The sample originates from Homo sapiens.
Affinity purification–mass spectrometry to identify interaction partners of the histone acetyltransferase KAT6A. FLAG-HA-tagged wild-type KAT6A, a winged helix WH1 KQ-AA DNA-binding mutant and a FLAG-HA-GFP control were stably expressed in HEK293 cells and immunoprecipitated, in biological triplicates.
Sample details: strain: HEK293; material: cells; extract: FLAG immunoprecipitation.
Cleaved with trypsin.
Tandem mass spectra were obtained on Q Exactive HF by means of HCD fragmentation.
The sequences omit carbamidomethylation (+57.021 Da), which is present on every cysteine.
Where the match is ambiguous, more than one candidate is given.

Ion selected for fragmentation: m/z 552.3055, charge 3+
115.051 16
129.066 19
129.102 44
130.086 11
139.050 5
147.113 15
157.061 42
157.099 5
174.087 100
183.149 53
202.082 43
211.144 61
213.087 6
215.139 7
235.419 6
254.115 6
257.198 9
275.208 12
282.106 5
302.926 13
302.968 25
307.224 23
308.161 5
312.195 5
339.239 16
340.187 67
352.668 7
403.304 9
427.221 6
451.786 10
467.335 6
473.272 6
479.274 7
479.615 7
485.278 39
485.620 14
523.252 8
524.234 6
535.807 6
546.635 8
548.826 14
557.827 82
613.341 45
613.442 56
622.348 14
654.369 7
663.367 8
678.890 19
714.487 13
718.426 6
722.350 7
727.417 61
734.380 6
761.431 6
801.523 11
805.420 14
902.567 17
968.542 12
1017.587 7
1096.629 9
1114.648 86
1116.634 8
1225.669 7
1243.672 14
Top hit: NSPLEPDTSTPLKKK
Match confidence: 99%
Mods: none
Formula: C72H123N19O25
Calculated monoisotopic mass: 1653.8938 Da
Matched intensity: 78%
Cleavages seen: 12 of 14
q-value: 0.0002
Protein match: Histone acetyltransferase KAT6A (KAT6A, Q92794)
Residues: 1135-1149
Ions assigned:
115.051 16 ?
129.066 19 ?
129.102 44 y1-H2O
130.086 11 y1-NH3
139.050 5 ?
147.113 15 y1
157.061 42 ?
157.099 5 ?
174.087 100 a2
183.149 53 int PL-CO
202.082 43 b2
211.144 61 int PL
213.087 6 int PD
215.139 7 ?
235.419 6 ?
254.115 6 ?
257.198 9 y2-H2O
275.208 12 y2
282.106 5 b3-NH3
302.926 13 ?
302.968 25 ?
307.224 23 y5++
308.161 5 ?
312.195 5 ?
339.239 16 int PLK
340.187 67 int PLE
352.668 7 ?
403.304 9 y3
427.221 6 int SPLE
451.786 10 y8++
467.335 6 int PLKK
473.272 6 ?
479.274 7 ?
479.615 7 ?
485.278 39 y13+++
485.620 14 ?
523.252 8 b5-H2O
524.234 6 b5-NH3
535.807 6 ?
546.635 8 precursor-NH3+++
548.826 14 y10-H2O++
557.827 82 y10++
613.341 45 y11-H2O++
613.442 56 y5
622.348 14 y11++
654.369 7 ?
663.367 8 ?
678.890 19 y12++
714.487 13 y6
718.426 6 ?
722.350 7 ?
727.417 61 y13++
734.380 6 ?
761.431 6 ?
801.523 11 y7
805.420 14 ?
902.567 17 y8
968.542 12 ?
1017.587 7 y9
1096.629 9 y10-H2O
1114.648 86 y10
1116.634 8 ?
1225.669 7 y11-H2O
1243.672 14 ?